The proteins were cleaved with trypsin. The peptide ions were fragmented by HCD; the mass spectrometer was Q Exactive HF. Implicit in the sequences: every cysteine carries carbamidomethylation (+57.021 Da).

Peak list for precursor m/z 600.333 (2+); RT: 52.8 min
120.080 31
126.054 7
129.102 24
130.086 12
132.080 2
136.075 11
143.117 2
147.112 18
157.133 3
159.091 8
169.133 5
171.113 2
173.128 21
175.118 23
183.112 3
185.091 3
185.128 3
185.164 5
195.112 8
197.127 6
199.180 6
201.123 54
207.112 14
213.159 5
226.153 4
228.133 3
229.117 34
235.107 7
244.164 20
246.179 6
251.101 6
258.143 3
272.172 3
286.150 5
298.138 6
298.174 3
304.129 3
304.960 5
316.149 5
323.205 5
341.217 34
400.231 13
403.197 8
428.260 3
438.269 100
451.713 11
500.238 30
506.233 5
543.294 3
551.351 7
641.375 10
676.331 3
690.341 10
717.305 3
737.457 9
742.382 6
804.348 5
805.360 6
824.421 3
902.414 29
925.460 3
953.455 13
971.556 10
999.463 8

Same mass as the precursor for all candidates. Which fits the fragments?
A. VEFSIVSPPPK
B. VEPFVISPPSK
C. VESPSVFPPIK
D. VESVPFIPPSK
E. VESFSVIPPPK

E. Looking at matched b and y ions, we get 7 for A, 4 for B, 5 for C, 4 for D and 9 for E.

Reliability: high, 99%
Interpreted peaks:
120.080 → immonium F
129.102 → y1-H2O
130.086 → y1-NH3
147.112 → y1
185.164 → internal-VI-CO
195.112 → internal-PP
201.123 → a2
207.112 → internal-SF-CO
213.159 → internal-VI
226.153 → y2-H2O
229.117 → b2
235.107 → internal-SF
244.164 → y2
298.138 → b3-H2O
316.149 → b3
323.205 → y3-H2O
341.217 → y3
438.269 → y4
551.351 → y5
737.457 → y7
971.556 → y9
Looks chimeric with: SLPPDMMVGPR/2 at m/z 600.30, with y1 175.118, y2 272.172, b3 298.174, y4 428.260, y6 690.341, y7 805.360, y8 902.414